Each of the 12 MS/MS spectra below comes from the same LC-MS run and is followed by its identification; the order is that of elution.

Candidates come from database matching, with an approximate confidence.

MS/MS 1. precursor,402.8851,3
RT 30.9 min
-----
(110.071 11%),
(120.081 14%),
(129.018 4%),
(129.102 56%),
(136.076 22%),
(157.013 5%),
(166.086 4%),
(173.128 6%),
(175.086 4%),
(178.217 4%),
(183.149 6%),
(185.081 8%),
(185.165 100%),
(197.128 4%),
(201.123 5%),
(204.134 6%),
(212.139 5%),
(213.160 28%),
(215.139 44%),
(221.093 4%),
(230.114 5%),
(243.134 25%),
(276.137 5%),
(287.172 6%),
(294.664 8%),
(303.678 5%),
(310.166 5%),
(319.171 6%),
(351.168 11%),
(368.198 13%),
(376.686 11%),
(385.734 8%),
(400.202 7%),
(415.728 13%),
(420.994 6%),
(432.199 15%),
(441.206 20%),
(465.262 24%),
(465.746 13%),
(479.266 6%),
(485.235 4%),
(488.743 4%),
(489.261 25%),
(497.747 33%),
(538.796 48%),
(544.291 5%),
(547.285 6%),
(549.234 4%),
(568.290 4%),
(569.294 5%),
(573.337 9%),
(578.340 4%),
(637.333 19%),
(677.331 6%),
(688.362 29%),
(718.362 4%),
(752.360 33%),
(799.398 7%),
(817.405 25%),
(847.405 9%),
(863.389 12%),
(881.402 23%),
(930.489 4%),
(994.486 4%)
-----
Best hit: IVLEDGTKM[Oxidation]KG (confident, 99%)
Monoisotopic mass: 1205.6326 Da | Mass error: +0.7 ppm | Protein match: Carbamoyl-phosphate synthase [ammonia], mitochondrial (CPS1, P31327) | Location: 48-58 | Residues the ladder does not order: G6-T7, K10-G11
Assignments:
185.165,a2
204.134,y2
213.160,b2
287.172,y3-CH4SO
310.166,y6-H2O²⁺
319.171,y6²⁺
351.168,y3
376.686,y7²⁺
432.199,y8-H2O²⁺
441.206,y8²⁺
465.746,y9-CH4SO²⁺
479.266,y4
488.743,y9-H2O²⁺
497.747,y9²⁺
547.285,y10²⁺
573.337,y6-CH4SO
637.333,y6
688.362,y7-CH4SO
752.360,y7
817.405,y8-CH4SO
863.389,y8-H2O
881.402,y8
930.489,y9-CH4SO
994.486,y9

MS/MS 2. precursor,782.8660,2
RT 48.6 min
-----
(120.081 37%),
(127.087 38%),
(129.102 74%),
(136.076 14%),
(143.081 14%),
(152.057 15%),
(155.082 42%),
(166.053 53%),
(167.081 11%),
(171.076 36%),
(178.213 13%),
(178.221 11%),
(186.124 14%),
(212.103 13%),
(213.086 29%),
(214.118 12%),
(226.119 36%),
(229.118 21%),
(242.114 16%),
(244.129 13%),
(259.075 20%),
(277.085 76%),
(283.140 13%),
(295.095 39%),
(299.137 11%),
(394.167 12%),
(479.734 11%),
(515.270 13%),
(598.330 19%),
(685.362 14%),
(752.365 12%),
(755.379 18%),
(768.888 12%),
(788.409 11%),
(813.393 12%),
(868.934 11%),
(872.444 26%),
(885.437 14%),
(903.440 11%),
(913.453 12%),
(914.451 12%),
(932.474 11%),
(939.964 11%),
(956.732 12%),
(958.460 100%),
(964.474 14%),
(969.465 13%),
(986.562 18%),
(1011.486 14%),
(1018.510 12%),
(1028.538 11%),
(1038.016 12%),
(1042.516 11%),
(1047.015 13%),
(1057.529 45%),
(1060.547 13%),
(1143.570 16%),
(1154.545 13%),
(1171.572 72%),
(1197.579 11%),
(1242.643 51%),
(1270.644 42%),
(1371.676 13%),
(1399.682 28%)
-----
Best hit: DLRNVSTGDVNVEM[Oxidation] (confident, 99%)
Monoisotopic mass: 1563.7199 Da | Mass error: -1.6 ppm | Protein match: Keratin, type I cytoskeletal 10 (KRT10, P13645) | Location: 293-306 | Residues the ladder does not order: D1-L2, R3-V5, T7-D9
Assignments:
166.053,y1
229.118,b2
277.085,y2-H2O
295.095,y2
394.167,y3
479.734,b9²⁺
598.330,b5
685.362,b6
958.460,b9
1057.529,b10
1143.570,a11
1154.545,b11-NH3
1171.572,b11
1242.643,a12
1270.644,b12
1399.682,b13

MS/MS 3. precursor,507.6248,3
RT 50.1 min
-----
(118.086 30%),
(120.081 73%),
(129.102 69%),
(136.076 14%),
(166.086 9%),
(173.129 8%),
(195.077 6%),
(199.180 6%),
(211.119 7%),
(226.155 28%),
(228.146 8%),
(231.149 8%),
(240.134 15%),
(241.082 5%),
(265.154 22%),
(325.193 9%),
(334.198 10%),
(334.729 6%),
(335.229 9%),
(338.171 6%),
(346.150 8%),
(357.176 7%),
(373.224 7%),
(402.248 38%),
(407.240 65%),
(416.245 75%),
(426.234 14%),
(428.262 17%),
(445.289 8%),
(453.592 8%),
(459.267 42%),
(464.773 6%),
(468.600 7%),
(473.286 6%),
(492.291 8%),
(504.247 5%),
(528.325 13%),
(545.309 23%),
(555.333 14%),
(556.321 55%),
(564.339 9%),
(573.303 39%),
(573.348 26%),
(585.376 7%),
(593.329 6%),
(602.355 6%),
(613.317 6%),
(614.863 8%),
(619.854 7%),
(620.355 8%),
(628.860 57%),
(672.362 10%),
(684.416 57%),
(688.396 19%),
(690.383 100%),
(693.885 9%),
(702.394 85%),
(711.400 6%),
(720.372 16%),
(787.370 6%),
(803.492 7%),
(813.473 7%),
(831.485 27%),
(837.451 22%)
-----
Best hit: ARLSQKFPKAEFV (confident, 99%)
Monoisotopic mass: 1519.8511 Da | Mass error: +1.0 ppm | Protein match: Albumin (ALB, P02769) | Location: 240-252 | Residues the ladder does not order: A1-R2, L3-S4, K9-A10
Assignments:
118.086,y1
120.081,imm(F)
211.119,b2-NH3
226.155,PK internal
228.146,b2
265.154,y2
334.198,b6-NH3²⁺
373.224,KFP internal
407.240,b7-H2O²⁺
416.245,b7²⁺
426.234,PKAE internal
428.262,b4
464.773,b8²⁺
528.325,a5
555.333,b10-H2O²⁺
556.321,b5
564.339,b10²⁺
573.303,PKAEF internal
593.329,y5
619.854,b11-H2O²⁺
620.355,b11-H2O²⁺ iso1
628.860,b11²⁺
684.416,b6
690.383,y6
693.885,b12-NH3²⁺
702.394,b12²⁺
803.492,a7
813.473,b7-H2O
831.485,b7
837.451,y7

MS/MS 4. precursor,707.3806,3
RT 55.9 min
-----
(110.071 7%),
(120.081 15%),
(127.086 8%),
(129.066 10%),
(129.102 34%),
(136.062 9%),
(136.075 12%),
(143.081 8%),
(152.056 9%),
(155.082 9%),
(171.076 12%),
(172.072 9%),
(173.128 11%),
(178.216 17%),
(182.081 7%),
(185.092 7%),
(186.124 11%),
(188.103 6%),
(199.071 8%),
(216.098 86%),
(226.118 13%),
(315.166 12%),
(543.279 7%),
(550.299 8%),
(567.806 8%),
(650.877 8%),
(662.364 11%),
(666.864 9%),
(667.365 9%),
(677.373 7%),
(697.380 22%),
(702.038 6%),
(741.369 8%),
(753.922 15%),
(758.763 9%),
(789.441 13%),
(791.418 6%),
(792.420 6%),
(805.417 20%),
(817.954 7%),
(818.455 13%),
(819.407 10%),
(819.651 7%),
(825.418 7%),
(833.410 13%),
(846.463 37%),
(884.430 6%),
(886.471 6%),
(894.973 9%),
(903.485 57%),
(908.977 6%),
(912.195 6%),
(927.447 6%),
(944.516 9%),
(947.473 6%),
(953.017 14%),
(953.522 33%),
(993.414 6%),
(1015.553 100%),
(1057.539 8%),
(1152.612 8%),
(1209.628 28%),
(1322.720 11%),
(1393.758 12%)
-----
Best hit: TNVNGGAIALGHPLGGSGSRITA (confident, 99%)
Monoisotopic mass: 2119.1134 Da | Mass error: +3.1 ppm | Protein match: 3-ketoacyl-CoA thiolase, mitochondrial (ACAA2, P42765) | Location: 341-363 | Residues the ladder does not order: T1-N2, P13-L14, G15-R20, I21-A23
Assignments:
110.071,imm(H)
129.066,GA internal
172.072,NG internal
188.103,a2
199.071,b2-NH3
216.098,b2
315.166,b3
567.806,y12-H2O²⁺
697.380,y15²⁺
753.922,y16²⁺
789.441,y17²⁺
805.417,y9
817.954,y18²⁺
818.455,y18²⁺ iso1
846.463,y19²⁺
894.973,y20-NH3²⁺
903.485,y20²⁺
908.977,b20²⁺
953.017,y21²⁺
1015.553,y11
1152.612,y12
1209.628,y13
1322.720,y14
1393.758,y15

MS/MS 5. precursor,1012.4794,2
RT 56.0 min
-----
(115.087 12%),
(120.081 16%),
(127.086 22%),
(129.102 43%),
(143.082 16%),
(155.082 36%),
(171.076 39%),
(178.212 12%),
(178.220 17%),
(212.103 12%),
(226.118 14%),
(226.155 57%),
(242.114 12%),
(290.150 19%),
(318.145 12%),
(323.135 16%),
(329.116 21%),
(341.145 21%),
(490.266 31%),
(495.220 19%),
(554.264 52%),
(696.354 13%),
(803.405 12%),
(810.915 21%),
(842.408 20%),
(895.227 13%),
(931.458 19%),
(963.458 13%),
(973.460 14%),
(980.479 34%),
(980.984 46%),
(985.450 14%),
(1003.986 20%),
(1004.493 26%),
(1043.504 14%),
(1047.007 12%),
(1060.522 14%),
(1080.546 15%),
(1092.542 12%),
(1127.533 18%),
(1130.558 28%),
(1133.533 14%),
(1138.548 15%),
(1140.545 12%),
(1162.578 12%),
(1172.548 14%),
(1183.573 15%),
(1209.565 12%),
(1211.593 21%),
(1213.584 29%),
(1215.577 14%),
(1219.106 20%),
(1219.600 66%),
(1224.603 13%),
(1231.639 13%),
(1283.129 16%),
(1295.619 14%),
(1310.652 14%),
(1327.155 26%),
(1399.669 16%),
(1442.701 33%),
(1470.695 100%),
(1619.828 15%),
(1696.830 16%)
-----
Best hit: [Gln->pyro-Glu]-QTQPGYANTLRDAAPKM[Oxidation]Y (probable, 90%)
Monoisotopic mass: 2022.9469 Da | Mass error: -1.3 ppm | Protein match: Solute carrier family 25 member 3 (SLC25A3, Q00325) | Location: 191-208 | Residues the ladder does not order: Q1-Q3, P4-G5, Y6-A7, N8-T9, L10-R11, D12-A13, P15-K16, M17-Y18
Assignments:
318.145,PGY internal
323.135,b3-H2O
329.116,y2
341.145,b3
490.266,y4-CH4SO
495.220,b5
554.264,y4
842.408,y15²⁺
980.479,prec-CH4SO²⁺
980.984,prec-CH4SO²⁺ iso1
1080.546,y9
1213.584,b11
1231.639,y11-CH4SO
1295.619,y11
1399.669,b13
1442.701,a14
1470.695,b14

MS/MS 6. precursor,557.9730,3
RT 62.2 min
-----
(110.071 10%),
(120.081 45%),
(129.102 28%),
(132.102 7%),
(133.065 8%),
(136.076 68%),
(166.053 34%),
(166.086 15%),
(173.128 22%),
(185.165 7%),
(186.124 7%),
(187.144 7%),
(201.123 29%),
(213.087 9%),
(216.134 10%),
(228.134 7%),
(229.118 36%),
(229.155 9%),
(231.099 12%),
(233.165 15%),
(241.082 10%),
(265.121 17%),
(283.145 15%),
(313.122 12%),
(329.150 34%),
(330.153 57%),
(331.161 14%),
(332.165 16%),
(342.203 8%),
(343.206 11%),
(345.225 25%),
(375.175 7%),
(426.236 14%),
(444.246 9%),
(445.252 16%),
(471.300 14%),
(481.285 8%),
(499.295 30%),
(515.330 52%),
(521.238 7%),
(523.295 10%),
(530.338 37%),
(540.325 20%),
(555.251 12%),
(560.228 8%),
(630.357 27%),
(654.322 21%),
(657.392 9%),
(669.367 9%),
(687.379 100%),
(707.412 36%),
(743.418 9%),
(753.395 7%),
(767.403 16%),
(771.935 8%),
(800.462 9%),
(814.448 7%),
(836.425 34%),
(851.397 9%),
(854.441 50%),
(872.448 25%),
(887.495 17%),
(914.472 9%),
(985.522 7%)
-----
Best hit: EETGRVLSIGDGIARV (confident, 99%)
Monoisotopic mass: 1670.8951 Da | Mass error: +1.2 ppm | Protein match: ATP synthase F(1) complex subunit alpha, mitochondrial (ATP5F1A, P25705) | Location: 69-84 | Residues the ladder does not order: T3-L7, G12-I13, A14-V16
Assignments:
231.099,a2
241.082,b2-H2O
345.225,y3
515.330,y5
555.251,b5-H2O
630.357,y6
654.322,b6-H2O
669.367,y7-H2O
687.379,y7
707.412,y14²⁺
767.403,b7-H2O
771.935,y15²⁺
800.462,y8
854.441,b8-H2O
872.448,b8
887.495,y9
985.522,b9

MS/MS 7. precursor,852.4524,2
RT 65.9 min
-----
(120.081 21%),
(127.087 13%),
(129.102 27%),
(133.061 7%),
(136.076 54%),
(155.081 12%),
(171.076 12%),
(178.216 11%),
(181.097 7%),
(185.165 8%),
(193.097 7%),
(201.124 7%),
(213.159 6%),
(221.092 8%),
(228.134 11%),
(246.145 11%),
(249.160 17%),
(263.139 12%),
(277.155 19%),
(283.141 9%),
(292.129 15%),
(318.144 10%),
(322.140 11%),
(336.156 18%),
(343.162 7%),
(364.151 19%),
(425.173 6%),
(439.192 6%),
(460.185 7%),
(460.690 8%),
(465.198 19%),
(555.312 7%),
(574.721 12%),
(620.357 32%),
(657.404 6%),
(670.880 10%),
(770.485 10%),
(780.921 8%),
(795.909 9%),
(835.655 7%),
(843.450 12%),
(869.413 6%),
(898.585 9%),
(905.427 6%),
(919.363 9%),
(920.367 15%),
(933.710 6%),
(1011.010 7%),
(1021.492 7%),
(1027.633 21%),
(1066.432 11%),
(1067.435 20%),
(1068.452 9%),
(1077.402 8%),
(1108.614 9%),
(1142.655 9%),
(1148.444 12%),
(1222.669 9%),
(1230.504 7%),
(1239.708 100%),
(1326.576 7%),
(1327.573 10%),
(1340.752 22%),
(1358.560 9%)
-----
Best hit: [Acetyl]-TGYTPDEKLRLQQL (confident, 99%)
Monoisotopic mass: 1702.8890 Da | Mass error: +0.7 ppm | Protein match: NADH dehydrogenase [ubiquinone] 1 beta subcomplex subunit 6 (NDUFB6, O95139) | Location: 2-15 | Residues the ladder does not order: G2-Y3, R10-L14
Assignments:
136.076,imm(Y)
193.097,GY-CO internal
221.092,GY internal
322.140,GYT internal
336.156,a3
364.151,b3
465.198,b4
620.357,y10²⁺
657.404,y5
670.880,y11²⁺
770.485,y6
780.921,y13²⁺
843.450,prec-H2O²⁺
898.585,y7
1027.633,y8
1142.655,y9
1222.669,y10-NH3
1239.708,y10
1340.752,y11

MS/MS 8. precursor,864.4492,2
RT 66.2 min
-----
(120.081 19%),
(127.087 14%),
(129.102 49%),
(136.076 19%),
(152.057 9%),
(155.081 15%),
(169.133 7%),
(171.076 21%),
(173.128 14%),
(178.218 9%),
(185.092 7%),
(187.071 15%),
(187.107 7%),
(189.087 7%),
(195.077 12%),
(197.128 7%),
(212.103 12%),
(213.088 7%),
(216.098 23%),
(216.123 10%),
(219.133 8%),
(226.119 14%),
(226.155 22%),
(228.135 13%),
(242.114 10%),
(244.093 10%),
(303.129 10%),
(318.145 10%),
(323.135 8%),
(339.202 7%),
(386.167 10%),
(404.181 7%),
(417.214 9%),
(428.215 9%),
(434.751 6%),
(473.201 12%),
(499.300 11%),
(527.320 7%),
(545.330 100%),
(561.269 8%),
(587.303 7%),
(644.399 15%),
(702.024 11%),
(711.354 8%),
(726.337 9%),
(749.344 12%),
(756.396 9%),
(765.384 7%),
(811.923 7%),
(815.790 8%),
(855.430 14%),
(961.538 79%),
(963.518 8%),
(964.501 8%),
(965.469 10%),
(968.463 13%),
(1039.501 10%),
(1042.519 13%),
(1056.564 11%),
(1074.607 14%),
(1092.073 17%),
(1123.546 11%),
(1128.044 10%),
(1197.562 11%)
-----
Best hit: SQSTSYLPGYVPKTSL (confident, 99%)
Monoisotopic mass: 1726.8778 Da | Mass error: +3.5 ppm | Protein match: Large ribosomal subunit protein bL21m (MRPL21, Q7Z2W9) | Location: 41-56 | Residues the ladder does not order: S1-Q2, S5-Y6, P8-Y10, P12-T14, S15-L16
Assignments:
136.076,imm(Y)
216.098,b2
219.133,y2
303.129,b3
318.145,PGY internal
386.167,b4-H2O
404.181,b4
417.214,PGYV internal
473.201,b5-H2O
527.320,y5-H2O
545.330,y5
644.399,y6
749.344,b7-H2O
811.923,y15-H2O²⁺
855.430,prec-H2O²⁺
961.538,y9
1074.607,y10

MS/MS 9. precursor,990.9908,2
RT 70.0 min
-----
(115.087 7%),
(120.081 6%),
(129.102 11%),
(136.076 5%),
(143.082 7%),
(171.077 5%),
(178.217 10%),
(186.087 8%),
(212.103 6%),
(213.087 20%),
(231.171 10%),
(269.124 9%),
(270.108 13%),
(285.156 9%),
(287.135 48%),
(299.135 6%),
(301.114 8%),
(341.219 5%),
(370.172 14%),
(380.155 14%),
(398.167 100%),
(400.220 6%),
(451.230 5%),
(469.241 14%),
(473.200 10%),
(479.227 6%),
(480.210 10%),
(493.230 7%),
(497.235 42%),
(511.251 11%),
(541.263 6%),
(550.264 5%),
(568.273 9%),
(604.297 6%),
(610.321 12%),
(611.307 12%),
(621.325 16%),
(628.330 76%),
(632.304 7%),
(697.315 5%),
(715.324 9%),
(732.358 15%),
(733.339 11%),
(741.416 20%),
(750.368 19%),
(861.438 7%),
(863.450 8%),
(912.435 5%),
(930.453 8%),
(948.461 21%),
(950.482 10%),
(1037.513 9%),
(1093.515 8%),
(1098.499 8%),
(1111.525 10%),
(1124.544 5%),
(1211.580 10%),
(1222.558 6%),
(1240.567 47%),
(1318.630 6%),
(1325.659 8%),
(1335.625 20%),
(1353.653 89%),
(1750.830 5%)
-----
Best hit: AASSSSLEKSYELPDGQVI (confident, 99%)
Monoisotopic mass: 1979.9688 Da | Mass error: -0.9 ppm | Residues the ladder does not order: S3-L7, P14-Q17, V18-I19
Assignments:
115.087,a2
136.076,imm(Y)
143.082,b2
186.087,GQ internal
212.103,b3-H2O
213.087,PD internal
231.171,y2
270.108,PDG internal
285.156,GQV internal
299.135,b4-H2O
301.114,DGQ internal
341.219,y3-H2O
398.167,PDGQ internal
473.200,b6-H2O
493.230,SYEL internal
497.235,PDGQV internal
604.297,b7
610.321,y6-H2O
611.307,y6-NH3
628.330,y6
715.324,b8-H2O
733.339,b8
741.416,y7
861.438,b9
930.453,b10-H2O
948.461,b10
1093.515,b11-H2O
1111.525,b11
1222.558,b12-H2O
1240.567,b12
1325.659,a13
1335.625,b13-H2O
1353.653,b13
1750.830,b17

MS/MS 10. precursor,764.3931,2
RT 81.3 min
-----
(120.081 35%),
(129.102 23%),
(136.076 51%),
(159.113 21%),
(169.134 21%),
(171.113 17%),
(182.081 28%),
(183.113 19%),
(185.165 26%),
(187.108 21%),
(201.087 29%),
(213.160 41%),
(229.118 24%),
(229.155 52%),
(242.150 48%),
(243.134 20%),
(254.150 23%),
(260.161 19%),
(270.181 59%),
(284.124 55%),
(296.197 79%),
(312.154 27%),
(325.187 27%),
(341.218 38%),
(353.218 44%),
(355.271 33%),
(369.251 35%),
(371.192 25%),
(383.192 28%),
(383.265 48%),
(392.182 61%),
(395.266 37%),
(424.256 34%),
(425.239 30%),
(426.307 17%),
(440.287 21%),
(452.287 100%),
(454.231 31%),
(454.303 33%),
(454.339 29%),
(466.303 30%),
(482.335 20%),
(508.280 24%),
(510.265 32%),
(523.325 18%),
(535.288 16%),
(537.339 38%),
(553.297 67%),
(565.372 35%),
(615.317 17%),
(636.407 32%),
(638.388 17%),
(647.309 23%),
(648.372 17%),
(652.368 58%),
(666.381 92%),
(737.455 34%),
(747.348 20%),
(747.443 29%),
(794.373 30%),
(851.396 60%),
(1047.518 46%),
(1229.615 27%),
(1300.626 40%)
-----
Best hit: M[Oxidation]KEEIFGPVLSVY (probable, 90%)
Monoisotopic mass: 1526.7691 Da | Mass error: +1.7 ppm | Protein match: Delta-1-pyrroline-5-carboxylate dehydrogenase, mitochondrial (ALDH4A1, P30038) | Location: 444-456 | Residues the ladder does not order: M1-I5, P8-V9, L10-V12
Assignments:
120.081,imm(F)
136.076,imm(Y)
182.081,y1
615.317,b11-H2O²⁺
647.309,b5
794.373,b6
851.396,b7
1047.518,b9
1229.615,b11-H2O

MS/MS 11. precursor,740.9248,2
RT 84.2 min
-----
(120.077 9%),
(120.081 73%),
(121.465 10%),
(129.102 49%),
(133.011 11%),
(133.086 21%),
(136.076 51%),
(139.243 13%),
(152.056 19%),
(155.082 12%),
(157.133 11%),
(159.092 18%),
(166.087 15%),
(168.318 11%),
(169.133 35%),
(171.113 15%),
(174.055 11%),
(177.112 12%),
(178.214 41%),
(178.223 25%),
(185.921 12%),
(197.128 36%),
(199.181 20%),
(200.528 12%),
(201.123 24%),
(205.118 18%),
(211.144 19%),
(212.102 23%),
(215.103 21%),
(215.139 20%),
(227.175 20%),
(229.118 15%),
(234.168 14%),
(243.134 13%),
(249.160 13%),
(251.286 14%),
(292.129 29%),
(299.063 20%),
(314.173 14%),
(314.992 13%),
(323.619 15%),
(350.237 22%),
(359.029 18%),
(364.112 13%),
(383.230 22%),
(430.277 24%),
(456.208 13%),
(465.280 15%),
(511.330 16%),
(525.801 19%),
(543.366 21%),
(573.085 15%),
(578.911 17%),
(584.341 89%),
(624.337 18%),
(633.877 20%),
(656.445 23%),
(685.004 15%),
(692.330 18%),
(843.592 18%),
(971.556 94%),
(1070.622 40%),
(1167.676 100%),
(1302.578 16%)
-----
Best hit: VDVPVGEELLGRVV (confident, 99%)
Monoisotopic mass: 1479.8297 Da | Mass error: +3.6 ppm | Protein match: ATP synthase F(1) complex subunit alpha, mitochondrial (ATP5F1A, P25705) | Location: 138-151 | Residues the ladder does not order: V1-D2, G6-E8, G11-V14
Assignments:
215.103,b2
314.173,b3
430.277,y4
543.366,y5
584.341,y11²⁺
624.337,b12-NH3²⁺
633.877,y12²⁺
656.445,y6
971.556,y9
1070.622,y10
1167.676,y11

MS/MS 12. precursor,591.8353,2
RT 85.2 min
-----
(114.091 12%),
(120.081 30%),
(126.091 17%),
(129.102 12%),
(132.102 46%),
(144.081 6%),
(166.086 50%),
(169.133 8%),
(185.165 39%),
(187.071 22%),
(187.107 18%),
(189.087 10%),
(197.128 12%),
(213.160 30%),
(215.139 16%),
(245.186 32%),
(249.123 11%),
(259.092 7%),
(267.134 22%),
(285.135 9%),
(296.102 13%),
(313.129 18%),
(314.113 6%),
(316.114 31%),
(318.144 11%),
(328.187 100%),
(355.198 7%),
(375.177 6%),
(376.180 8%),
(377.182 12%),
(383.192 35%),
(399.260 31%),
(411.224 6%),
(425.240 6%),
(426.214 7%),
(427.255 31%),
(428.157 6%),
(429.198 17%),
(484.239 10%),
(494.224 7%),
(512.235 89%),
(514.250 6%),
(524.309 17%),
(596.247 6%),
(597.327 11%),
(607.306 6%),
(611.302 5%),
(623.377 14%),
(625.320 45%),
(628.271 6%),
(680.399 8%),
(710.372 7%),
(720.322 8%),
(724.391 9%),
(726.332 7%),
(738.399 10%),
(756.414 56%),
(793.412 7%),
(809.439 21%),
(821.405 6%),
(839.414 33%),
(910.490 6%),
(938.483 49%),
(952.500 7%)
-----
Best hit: IVDVPVGEELL (confident, 99%)
Monoisotopic mass: 1181.6544 Da | Mass error: +1.4 ppm | Protein match: ATP synthase F(1) complex subunit alpha, mitochondrial (ATP5F1A, P25705) | Location: 137-147 | Residues the ladder does not order: I1-V2
Assignments:
114.091,y1-H2O
132.102,y1
185.165,a2
213.160,b2
245.186,y2
316.114,GEE internal
328.187,b3
383.192,PVGE internal
399.260,a4
411.224,VDVP internal
427.255,b4
429.198,GEEL internal
512.235,PVGEE internal
524.309,b5
623.377,b6
625.320,PVGEEL internal
680.399,b7
738.399,y7-H2O
756.414,y7
809.439,b8
910.490,a9
938.483,b9
952.500,y9-H2O

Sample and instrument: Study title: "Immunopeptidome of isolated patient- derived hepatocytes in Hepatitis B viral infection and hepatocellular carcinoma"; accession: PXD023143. In terms of species, the sample is from Homo sapiens. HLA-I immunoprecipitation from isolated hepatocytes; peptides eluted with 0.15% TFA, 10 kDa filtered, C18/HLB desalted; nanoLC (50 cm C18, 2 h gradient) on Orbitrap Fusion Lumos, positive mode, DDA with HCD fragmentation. Conditions of this sample: extract: HLA-I bound peptides (immunoprecipitation). The peptides were not produced by a protease digestion step. Acquisition details: instrument Orbitrap Fusion Lumos, fragmentation HCD.